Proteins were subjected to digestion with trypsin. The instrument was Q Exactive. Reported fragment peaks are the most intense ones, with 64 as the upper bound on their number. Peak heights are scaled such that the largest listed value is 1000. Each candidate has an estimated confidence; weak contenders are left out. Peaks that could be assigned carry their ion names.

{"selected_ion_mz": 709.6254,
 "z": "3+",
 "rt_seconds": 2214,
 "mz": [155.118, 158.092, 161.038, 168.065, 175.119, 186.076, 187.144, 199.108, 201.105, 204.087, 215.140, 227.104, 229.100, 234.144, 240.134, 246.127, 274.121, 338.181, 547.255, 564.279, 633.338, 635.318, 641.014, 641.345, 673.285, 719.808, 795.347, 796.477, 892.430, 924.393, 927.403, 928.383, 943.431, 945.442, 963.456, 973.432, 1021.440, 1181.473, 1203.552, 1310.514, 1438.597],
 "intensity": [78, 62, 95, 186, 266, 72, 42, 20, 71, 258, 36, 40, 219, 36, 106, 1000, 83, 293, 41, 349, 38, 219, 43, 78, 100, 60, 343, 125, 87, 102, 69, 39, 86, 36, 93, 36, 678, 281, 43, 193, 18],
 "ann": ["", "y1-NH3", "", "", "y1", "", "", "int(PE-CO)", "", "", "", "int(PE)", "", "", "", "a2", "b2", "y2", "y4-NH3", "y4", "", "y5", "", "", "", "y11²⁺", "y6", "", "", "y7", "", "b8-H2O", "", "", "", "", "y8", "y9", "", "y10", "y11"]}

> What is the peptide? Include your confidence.
C(cam)LGDNEKEC(cam)PEC(cam)APEYR - 99%